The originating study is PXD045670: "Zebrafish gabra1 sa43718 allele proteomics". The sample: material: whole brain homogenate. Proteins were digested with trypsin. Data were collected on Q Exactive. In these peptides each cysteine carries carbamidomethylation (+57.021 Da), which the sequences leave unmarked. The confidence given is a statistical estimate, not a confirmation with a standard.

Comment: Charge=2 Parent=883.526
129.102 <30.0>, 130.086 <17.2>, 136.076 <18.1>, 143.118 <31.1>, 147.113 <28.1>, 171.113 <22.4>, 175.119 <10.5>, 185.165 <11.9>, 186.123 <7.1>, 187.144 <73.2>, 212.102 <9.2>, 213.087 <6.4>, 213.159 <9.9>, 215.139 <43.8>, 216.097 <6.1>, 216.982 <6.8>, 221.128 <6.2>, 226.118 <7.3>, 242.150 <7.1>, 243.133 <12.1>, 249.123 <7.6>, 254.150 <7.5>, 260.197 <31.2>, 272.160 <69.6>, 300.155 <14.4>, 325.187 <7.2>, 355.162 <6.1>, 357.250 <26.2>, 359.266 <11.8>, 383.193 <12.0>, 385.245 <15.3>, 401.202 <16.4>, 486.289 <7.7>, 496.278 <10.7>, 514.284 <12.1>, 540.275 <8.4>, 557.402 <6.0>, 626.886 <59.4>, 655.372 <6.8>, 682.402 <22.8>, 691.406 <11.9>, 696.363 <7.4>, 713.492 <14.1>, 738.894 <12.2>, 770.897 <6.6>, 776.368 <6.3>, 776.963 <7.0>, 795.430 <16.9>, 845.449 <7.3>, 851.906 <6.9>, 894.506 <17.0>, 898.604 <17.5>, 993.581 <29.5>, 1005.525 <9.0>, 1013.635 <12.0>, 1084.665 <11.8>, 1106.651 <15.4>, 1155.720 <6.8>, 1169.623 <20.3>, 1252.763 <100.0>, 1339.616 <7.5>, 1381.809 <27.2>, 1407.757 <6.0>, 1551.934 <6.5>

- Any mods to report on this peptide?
  The answer is no.

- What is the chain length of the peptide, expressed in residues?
  It has 18 residues.

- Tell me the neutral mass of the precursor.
  1765.037 Da; that is (m/z − 1.00728) times 2.

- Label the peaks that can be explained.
  129.10: y1-H2O | 130.09: y1-NH3 | 143.12: int. IG-CO | 147.11: y1 | 171.11: int. IG | 185.17: int. VL-CO | 186.12: int. GK | 187.14: a2 | 213.16: int. VL | 215.14: b2 | 243.13: int. IE | 254.15: b3-H2O | 260.20: y2 | 272.16: b3 | 300.16: int. GIE | 355.16: int. PAAD | 357.25: a4 | 359.27: y3 | 385.25: b4 | 486.29: a5 | 496.28: b5-H2O | 514.28: b5 | 540.28: int. PAADGK | 557.40: y5 | 626.89: y13²⁺ | 682.40: y14-H2O²⁺ | 691.41: y14²⁺ | 713.49: y7 | 898.60: y9 | 1013.64: y10 | 1084.67: y11 | 1155.72: y12 | 1252.76: y13 | 1381.81: y14

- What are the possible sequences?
  TIGIEPAADGKGVVVVLK
Chance of being right: 0.99
Alternatives: n/a